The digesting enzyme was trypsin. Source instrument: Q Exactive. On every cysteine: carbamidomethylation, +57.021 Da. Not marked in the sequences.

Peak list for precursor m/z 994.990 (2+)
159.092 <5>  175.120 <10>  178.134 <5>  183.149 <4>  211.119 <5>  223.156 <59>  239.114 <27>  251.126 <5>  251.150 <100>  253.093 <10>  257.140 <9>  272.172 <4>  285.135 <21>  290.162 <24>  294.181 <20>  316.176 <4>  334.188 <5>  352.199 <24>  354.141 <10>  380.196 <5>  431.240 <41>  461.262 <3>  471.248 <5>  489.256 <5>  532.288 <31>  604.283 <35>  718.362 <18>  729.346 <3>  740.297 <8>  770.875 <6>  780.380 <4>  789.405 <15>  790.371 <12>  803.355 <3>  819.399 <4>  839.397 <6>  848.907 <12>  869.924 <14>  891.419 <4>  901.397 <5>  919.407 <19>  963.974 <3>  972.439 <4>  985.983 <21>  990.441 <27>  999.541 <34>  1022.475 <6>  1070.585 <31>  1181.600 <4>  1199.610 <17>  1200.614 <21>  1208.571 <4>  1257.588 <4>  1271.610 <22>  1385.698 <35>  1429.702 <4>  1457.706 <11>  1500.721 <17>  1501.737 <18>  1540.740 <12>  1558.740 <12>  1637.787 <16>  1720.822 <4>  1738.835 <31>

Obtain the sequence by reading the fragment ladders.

With a charge of 2+, the precursor at m/z 994.990 amounts to 1987.965 Da as a neutral molecule.

The y ions, taken from the C-terminus, build up from water plus a proton (19.018):
y2 294.181: +275.163 = a gap, perhaps F + K
y3 431.240: +137.059 = H
y4 532.288: +101.048 = T
y5 718.362: +186.074 = W
y6 789.405: +71.043 = A
y8 999.541: +210.136 = a gap, perhaps L/I + P
y9 1070.585: +71.044 = A
y10 1199.610: +129.025 = E
y11 1385.698: +186.088 = W
y12 1500.721: +115.023 = D
y13 1637.787: +137.066 = H
y14 1738.835: +101.048 = T
Beyond the last y ion, up to the whole peptide (MH+): 250.14 = a gap, perhaps H + L/I

b series, read from the N-terminus, starting from a proton (1.007):
b2 251.150: +250.143 = a gap, perhaps H + L/I
b3 352.199: +101.049 = T
b4 489.256: +137.057 = H
b5 604.283: +115.027 = D
b6 790.371: +186.088 = W
b7 919.407: +129.036 = E
b8 990.441: +71.034 = A
b? 1271.610: +281.169 = a gap (residues unknown)
b? 1457.706: +186.096 = W
b? 1558.740: +101.034 = T
Last b ion to MH+ minus water: 412.22 = a gap (residues unknown)

Partial sequence: [250.143]THDWEA[210.136]AWTH[275.163].

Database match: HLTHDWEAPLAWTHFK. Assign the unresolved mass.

250.143 Da is HL, whose residues add up to 250.143.
210.136 Da is PL, whose residues add up to 210.137.
275.163 Da is FK, whose residues add up to 275.163.
The whole peptide comes to 1987.969 Da, against 1987.965 measured.

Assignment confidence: 99%
Fragment ions: 294.18 = y2, 431.24 = y3, 532.29 = y4, 718.36 = y5, 789.41 = y6, 999.54 = y8, 1070.59 = y9, 1199.61 = y10, 1385.70 = y11, 1500.72 = y12, 1637.79 = y13, 819.40 = y13^2+, 1738.84 = y14, 869.92 = y14^2+, 251.15 = b2, 352.20 = b3, 489.26 = b4, 604.28 = b5, 790.37 = b6, 919.41 = b7, 990.44 = b8, 1271.61 = b11, 1457.71 = b12, 729.35 = b12^2+, 1558.74 = b13, 1181.60 = y10-18, 1720.82 = y14-18, 334.19 = b3-18, 471.25 = b4-18, 901.40 = b7-18, 972.44 = b8-18, 1540.74 = b13-18, 770.88 = b13-18^2+, 839.40 = b14-18^2+, 223.16 = a2, 461.26 = a4, 1429.70 = a12, 985.98 = parent-18^2+, 211.12 = internal TH-28, 239.11 = internal TH, 253.09 = internal HD, 257.14 = internal HF-28, 285.14 = internal HF, 354.14 = internal THD, 159.09 = Imm-W, 1200.61 = y10 13C